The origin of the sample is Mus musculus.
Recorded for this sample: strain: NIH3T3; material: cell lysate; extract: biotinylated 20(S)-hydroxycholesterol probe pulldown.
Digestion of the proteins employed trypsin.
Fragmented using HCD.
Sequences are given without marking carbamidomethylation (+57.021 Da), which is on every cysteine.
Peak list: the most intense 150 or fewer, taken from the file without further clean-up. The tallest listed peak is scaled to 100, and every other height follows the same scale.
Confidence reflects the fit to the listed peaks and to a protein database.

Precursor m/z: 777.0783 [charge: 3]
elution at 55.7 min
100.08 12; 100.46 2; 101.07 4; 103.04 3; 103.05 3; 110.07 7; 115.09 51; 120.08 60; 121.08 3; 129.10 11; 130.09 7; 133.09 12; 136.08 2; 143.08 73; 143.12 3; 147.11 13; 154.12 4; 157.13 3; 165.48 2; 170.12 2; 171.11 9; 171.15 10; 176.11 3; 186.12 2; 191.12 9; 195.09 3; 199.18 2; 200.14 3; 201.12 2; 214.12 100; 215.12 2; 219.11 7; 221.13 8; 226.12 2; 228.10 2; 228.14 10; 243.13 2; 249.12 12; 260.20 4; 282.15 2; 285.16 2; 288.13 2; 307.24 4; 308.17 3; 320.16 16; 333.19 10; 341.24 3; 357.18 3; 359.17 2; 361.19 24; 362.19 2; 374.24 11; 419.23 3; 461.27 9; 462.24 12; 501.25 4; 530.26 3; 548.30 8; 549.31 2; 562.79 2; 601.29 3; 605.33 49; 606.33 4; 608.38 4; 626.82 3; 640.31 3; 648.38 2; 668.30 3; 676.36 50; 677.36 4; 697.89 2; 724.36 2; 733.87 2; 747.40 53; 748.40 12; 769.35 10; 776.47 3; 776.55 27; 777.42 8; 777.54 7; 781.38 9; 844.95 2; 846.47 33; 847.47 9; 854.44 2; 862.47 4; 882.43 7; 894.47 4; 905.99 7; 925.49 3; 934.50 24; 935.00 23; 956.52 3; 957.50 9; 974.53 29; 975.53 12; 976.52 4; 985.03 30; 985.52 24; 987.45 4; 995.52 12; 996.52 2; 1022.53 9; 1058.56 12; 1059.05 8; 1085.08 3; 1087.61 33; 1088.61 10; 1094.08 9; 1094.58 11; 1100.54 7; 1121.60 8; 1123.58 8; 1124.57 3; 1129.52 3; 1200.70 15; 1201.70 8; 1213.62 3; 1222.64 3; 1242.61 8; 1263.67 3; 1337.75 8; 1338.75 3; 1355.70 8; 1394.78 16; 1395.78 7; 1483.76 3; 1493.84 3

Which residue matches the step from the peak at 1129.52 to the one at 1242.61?
Between the peaks lies a gap of 113.09, matching leucine or isoleucine (L/I), for which the residue mass is 113.08.

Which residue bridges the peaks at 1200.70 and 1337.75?
The distance between the peaks is 137.05, which fits the residue mass of histidine (H), 137.06.

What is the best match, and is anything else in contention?
* (+43.01)-VAFTGSTEVGHLIQVAAGSSNLK | 90%

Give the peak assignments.
214.12 is b2; 143.08 is b1; 120.08 is imm. F; 747.40 is y8; 115.09 is a1; 676.36 is y7; 605.33 is y6; 1087.61 is y11; 846.47 is y9; 985.03 is y20^2+; 974.53 is y10; 361.19 is b3; 934.50 is y19^2+; 985.52 is y20^2+ M+1; 935.00 is y19^2+ M+1; 320.16 is int AFT; 1394.78 is y14; 1200.70 is y12; 147.11 is y1; 249.12 is int FT; 462.24 is b4; 975.53 is y10 M+1; 1058.56 is y21^2+; 748.40 is y8 M+1; 1094.58 is y22^2+ M+1; 374.24 is y3; 129.10 is y1-18; 1088.61 is y11 M+1; 228.14 is int QV; 333.19 is a3; 847.47 is y9 M+1; 171.11 is int VA; 957.50 is y10-17; 191.12 is int AF-28; 1094.08 is y22^2+; 461.27 is y4; 221.13 is int FT-28; 1337.75 is y13; 548.30 is y5; 1059.05 is y21^2+ M+1; 1242.61 is b12; 1201.70 is y12 M+1; 1355.70 is b13; 219.11 is int AF; 1395.78 is y14 M+1; 905.99 is y18^2+; 110.07 is imm. H; 130.09 is y1-17; 677.36 is y7 M+1; 501.25 is b5-18; 260.20 is y2; 101.07 is imm. Q; 976.52 is y20-17^2+; 862.47 is y17^2+; 606.33 is y6 M+1; 1493.84 is y15; 1129.52 is b11; 925.49 is y19-18^2+; 956.52 is y10-18; 143.12 is int VA-28; 195.09 is int GH; 1338.75 is y13 M+1; 1483.76 is b14; 1085.08 is y22-18^2+; 200.14 is int QV-28; 121.08 is imm. F M+1; 308.17 is int GHL; 549.31 is y5 M+1; 215.12 is b2 M+1; 733.87 is b14-17^2+; 362.19 is b3 M+1; 854.44 is b17-17^2+; 697.89 is y14^2+; 186.12 is a2

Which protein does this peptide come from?
Aldehyde dehydrogenase, mitochondrial (Aldh2, P47738), residues 260 to 282.